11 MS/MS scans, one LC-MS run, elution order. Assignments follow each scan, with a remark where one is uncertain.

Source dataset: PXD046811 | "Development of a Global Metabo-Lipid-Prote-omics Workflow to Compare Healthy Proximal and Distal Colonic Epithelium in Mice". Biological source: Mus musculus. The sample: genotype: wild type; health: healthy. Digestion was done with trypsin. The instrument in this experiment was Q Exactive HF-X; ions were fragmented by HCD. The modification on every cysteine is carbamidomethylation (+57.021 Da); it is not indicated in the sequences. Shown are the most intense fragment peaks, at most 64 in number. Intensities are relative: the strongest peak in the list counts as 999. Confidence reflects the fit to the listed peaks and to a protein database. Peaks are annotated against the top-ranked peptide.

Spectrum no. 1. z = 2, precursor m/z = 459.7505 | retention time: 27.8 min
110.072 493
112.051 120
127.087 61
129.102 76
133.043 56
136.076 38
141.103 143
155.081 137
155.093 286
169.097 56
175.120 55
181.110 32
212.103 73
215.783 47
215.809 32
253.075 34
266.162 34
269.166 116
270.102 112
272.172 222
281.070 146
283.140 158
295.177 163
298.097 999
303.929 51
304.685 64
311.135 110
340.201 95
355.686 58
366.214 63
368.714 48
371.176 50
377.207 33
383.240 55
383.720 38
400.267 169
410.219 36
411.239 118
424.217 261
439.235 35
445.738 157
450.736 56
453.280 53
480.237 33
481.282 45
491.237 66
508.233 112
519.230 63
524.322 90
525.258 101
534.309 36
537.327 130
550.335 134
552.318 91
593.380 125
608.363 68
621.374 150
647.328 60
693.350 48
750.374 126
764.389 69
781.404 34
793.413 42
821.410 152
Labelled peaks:
y1+ +R	175.120
y2+ +P	272.172
y4+ +KH	537.327
y4++	269.166
y5+ +A	608.363
y5++	304.685
b2+ +YF	311.135
b5+ +AKH	647.328
imm(H)	110.072
imm(Y)	136.076
Hits:
  YFAKHPR (prob. 65%)
  YFAHKPR (prob. 30%)
These differ by one swap of neighbours.

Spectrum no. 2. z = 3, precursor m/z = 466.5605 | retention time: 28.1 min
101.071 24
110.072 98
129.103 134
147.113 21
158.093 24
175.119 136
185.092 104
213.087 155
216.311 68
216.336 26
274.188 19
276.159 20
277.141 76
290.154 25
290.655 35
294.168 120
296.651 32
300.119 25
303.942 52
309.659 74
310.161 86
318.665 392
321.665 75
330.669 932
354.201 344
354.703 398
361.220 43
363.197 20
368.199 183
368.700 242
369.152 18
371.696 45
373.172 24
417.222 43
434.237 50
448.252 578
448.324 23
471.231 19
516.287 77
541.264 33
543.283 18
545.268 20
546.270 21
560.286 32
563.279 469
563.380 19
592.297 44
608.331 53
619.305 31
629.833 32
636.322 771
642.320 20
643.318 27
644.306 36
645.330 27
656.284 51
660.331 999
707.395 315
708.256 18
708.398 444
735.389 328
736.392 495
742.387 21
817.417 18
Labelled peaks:
y1+ +R	175.119
y3+ +NQ	417.222
y4+ +V	516.287
y5+ +E	645.330
y6+ +P	742.387
y6++	371.696
b3+ +KED	373.172
b5+ +PA	541.264
b6+ +D	656.284
y1-NH3+	158.093
imm(Q)	101.071
Hits:
  KEDPADPEVNQR (prob. 90%)
Order not fixed by the main ion series: K1-D3, P4-A5, N10-Q11

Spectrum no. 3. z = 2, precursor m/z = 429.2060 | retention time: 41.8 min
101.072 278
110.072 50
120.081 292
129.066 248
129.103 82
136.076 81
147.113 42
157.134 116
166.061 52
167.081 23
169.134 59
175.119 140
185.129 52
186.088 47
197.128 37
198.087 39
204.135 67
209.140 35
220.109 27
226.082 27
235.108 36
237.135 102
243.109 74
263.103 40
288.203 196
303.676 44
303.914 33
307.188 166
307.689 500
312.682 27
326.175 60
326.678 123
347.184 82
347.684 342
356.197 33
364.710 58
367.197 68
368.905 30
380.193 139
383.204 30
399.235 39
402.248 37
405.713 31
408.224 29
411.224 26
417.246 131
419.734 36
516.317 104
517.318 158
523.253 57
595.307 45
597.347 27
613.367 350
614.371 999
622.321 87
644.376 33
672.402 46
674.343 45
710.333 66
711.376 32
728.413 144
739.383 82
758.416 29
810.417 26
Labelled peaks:
y1+ +K	147.113
y2+ +G	204.135
y3+ +Y	367.197
y5+ +EV	595.307
y6+ +D	710.333
b2+ +FD	263.103
y1-H2O+	129.103
a2+	235.108
imm(F)	120.081
imm(Y)	136.076
Hits:
  FDEVYGK (prob. 90%)
Order not fixed by the main ion series: E3-V4

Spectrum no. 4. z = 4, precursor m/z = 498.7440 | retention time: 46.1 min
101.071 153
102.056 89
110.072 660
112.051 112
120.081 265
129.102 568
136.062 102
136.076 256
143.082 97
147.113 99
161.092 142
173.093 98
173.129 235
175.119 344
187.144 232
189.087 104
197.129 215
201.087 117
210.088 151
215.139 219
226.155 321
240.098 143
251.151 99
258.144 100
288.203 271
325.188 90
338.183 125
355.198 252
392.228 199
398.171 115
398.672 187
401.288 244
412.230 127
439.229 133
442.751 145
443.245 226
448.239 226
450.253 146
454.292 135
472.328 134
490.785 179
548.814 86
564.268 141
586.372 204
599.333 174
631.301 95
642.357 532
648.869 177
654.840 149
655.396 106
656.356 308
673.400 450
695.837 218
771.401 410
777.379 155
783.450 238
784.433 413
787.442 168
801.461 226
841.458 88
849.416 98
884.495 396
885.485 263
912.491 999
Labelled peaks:
y1+ +K	147.113
y3+ +HQ	412.230
y5+ +PF	656.356
y11++	695.837
y13+++ +HY	564.268
b2+ +TS	189.087
b4+ +LH	439.229
y1-H2O+	129.102
y2-NH3+	258.144
a2+	161.092
imm(Q)	101.071
imm(E)	102.056
imm(H)	110.072
imm(F)	120.081
imm(Y)	136.076
Hits:
  TSLHYPESFHHPFHQK (prob. 90%)
Order not fixed by the main ion series: T1-S2, P6-H11, P12-F13, H14-Q15

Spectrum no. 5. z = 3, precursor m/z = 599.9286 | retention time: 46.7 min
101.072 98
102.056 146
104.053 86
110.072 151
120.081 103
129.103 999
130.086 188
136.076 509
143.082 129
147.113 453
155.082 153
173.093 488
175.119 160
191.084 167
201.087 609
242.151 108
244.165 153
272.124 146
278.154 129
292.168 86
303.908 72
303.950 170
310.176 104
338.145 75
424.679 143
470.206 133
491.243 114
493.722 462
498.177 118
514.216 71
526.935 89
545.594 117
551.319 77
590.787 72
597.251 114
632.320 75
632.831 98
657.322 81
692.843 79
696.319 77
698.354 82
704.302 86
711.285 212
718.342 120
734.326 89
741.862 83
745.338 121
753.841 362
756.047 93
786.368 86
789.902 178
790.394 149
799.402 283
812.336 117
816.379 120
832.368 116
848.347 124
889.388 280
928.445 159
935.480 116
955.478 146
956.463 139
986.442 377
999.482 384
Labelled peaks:
y1+ +K	147.113
y2+ +Y	310.176
y3+ +C	470.206
y5+ +FQ	745.338
y6+ +S	832.368
y7+ +G	889.388
y8+ +P	986.442
y8++	493.722
b2+ +AE	201.087
b3+ +H	338.145
b4+ +C	498.177
b5+ +V	597.251
b6+ +N	711.285
b7+ +T	812.336
y1-H2O+	129.103
y1-NH3+	130.086
y2-H2O+	292.168
a2+	173.093
int(PG)	155.082
imm(Q)	101.072
imm(E)	102.056
imm(H)	110.072
imm(F)	120.081
imm(Y)	136.076
Hits:
  AEHCVNTPGSFQCYK (prob. 99%)
Order not fixed by the main ion series: A1-E2, F11-Q12
Looks chimeric with: AEAETM[+15.9949]YQIK, charge 2, m/z 600.28; its peaks: b3+ 272.124, y4+ 551.319, y5+ 698.354, y6+ 799.402, y7+ 928.445, y8+ 999.482

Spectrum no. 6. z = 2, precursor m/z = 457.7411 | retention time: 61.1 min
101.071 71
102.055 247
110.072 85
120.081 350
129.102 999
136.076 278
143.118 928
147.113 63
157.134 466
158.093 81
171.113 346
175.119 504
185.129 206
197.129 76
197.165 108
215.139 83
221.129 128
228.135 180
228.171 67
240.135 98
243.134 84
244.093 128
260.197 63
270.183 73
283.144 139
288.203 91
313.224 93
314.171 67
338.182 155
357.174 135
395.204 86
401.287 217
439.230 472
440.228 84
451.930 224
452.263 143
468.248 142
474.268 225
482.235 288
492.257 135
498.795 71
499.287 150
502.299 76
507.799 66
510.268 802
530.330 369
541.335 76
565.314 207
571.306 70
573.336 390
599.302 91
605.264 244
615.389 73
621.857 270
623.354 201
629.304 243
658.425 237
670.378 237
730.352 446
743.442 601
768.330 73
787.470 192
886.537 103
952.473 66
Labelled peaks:
y1+ +R	175.119
y6+	629.304
y1-NH3+	158.093
Hits:
  TALAPGNDR (prob. 60%)
  another sequence or form (prob. 40%)

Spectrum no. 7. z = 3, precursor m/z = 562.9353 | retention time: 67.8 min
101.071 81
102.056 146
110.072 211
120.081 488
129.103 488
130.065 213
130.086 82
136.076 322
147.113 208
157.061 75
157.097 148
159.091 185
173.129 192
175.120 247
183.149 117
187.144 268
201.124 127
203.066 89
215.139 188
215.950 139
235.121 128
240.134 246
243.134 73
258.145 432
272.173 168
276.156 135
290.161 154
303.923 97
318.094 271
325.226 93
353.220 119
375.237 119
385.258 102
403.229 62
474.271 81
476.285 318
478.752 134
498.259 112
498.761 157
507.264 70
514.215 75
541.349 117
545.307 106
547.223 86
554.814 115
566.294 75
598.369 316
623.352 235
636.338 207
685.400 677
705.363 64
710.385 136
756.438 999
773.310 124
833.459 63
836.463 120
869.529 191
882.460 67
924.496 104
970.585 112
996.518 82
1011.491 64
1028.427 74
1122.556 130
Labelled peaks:
y1+ +R	175.120
y3+ +TV	375.237
y4+ +T	476.285
y5+ +F	623.352
y6+ +S	710.385
y9+ +PEW	1122.556
b5-H2O+	547.223
a1+	102.056
imm(H)	110.072
imm(F)	120.081
imm(W)	159.091
Hits:
  ESNPHPEWSFTTVR (prob. 90%)
Order not fixed by the main ion series: E1-H5, P6-W8, T12-V13
Looks chimeric with: GVTIASGGVLPR, charge 2, m/z 563.83; its peaks: b2+ 157.097, b3+ 258.145, y2+ 272.173, y3+ 385.258, y5+ 541.349, y6+ 598.369, y7+ 685.400, y8+ 756.438, y9+ 869.529

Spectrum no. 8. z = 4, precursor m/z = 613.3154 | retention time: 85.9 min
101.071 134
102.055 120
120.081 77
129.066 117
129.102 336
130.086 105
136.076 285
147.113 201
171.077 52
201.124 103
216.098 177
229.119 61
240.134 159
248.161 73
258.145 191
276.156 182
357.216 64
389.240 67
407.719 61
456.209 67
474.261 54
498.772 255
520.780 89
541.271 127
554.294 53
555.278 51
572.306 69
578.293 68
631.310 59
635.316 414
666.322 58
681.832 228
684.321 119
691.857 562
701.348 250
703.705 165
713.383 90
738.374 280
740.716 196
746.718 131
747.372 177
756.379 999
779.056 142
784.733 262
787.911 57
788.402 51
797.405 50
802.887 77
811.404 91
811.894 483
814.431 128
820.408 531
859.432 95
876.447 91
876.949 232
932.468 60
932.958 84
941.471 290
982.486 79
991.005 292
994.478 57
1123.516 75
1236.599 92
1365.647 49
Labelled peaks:
y1+ +K	147.113
y2+ +T	248.161
y4+ +PE	474.261
y10++	631.310
y11++ +T	681.832
y12++ +L	738.374
y13++ +V	787.911
b3+ +LKD	357.216
b7+	713.383
b8+ +Y	876.447
y1-H2O+	129.102
y1-NH3+	130.086
y4-NH3++	229.119
imm(E)	102.055
imm(Y)	136.076
Hits:
  LKDLGADYVLTEEELRMPETK (prob. 90%)
Order not fixed by the main ion series: L1-D3, L4-D7, E12-M17, P18-E19
Looks chimeric with: TNEKVELQELNDRFANYIEK, charge 4, m/z 614.06; its peaks: b2+ 216.098, y2+ 276.156, y3+ 389.240, b5+ 572.306, b6+ 701.348, b7+ 814.431

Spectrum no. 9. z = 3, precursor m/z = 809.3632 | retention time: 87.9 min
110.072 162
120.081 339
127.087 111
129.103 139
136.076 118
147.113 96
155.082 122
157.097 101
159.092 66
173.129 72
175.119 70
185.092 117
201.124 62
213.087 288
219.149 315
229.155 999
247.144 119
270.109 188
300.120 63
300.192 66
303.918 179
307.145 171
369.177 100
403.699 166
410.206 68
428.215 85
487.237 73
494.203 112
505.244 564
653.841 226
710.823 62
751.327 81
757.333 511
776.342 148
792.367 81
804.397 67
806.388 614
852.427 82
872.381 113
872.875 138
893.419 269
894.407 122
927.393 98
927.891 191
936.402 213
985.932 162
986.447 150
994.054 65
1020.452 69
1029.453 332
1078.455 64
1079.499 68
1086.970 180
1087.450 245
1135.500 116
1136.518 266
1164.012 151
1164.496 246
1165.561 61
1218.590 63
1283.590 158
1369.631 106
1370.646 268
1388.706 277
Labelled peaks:
y1+ +K	147.113
y2+ +C	307.145
y4+ +PT	505.244
y7+ +PGF	806.388
y7++	403.699
y8+ +S	893.419
y9+ +W	1079.499
y10+ +G	1136.518
y11+ +F	1283.590
y12++ +H	710.823
y13++ +Y	792.367
y14++ +C	872.381
y15++ +Q	936.402
y16++ +V	985.932
y17++ +S	1029.453
y18++ +D	1086.970
y19++ +P	1135.500
y19+++	757.333
y20++ +G	1164.012
y20+++	776.342
b2+ +VG	157.097
b4+ +PD	369.177
y4-H2O+	487.237
y15-H2O++	927.393
y15-NH3++	927.891
y17-H2O++	1020.452
y18-NH3++	1078.455
a2+	129.103
int(GP-CO)	127.087
int(GP)	155.082
int(SP)	185.092
int(PD)	213.087
int(GPD)	270.109
int(PDS)	300.120
imm(H)	110.072
imm(F)	120.081
imm(Y)	136.076
imm(W)	159.092
y14++ 13C	872.875
Hits:
  VGPDSVQCYHFGWSPGFPTCK (prob. 99%)
Order not fixed by the main ion series: P15-F17, P18-T19

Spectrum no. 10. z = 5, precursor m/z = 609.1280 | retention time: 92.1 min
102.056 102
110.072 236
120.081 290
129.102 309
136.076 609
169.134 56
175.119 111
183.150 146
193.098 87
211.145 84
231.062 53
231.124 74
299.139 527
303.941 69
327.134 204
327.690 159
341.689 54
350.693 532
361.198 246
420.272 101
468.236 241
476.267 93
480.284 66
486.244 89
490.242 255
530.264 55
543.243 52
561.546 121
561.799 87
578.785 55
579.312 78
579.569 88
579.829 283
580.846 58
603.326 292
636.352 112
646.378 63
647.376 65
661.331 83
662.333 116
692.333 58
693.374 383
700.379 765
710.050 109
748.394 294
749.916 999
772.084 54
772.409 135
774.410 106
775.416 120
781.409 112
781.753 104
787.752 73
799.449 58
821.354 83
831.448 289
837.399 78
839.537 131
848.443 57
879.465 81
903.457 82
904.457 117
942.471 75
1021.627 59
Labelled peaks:
y1+ +R	175.119
y2+ +W	361.198
y3+ +E	490.242
y4+ +L	603.326
y5+ +P	700.379
y5++	350.693
y6+ +V	799.449
y14++	837.399
y16++ +PL	942.471
b4+	486.244
b6++ +PV	341.689
b9+ +LLL	1021.627
b19+++	710.050
b20+++ +D	748.394
b21+++ +V	781.409
b4-H2O+	468.236
a2+	193.098
imm(E)	102.056
imm(H)	110.072
imm(Y)	136.076
Hits:
  GYKHPVLLLHPLGGWTKDDDVPLEWR (prob. 90%)
Order not fixed by the main ion series: G1-H4, P5-V6, P11-L12, G13-D19

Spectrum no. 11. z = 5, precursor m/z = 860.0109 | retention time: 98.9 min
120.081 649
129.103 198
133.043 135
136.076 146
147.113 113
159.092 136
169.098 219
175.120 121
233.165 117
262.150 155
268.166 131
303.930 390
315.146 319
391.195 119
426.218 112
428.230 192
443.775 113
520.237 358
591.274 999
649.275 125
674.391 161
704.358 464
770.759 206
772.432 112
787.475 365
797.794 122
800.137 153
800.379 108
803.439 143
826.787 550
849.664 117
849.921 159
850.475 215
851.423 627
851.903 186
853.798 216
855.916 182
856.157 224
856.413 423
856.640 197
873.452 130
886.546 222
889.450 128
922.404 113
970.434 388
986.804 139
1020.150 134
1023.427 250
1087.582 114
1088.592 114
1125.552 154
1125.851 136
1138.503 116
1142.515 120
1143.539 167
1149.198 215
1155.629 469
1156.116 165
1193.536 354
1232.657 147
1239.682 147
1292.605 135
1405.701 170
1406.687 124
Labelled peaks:
y1+ +R	175.120
y2+ +S	262.150
y3+ +E	391.195
y4+ +E	520.237
y5+ +A	591.274
y6+ +L	704.358
y7+ +F	851.423
y7++	426.218
b6+	674.391
b7+ +L	787.475
b8+ +V	886.546
b8++	443.775
b31+++	1149.198
precursor-H2O^5	856.413
imm(F)	120.081
imm(C(cam))	133.043
imm(Y)	136.076
Hits:
  KTFPSLLVACDVCLCPYTSHGHCGLLSENGAFLAEESR (prob. 90%)
Order not fixed by the main ion series: K1-L6, A9-A31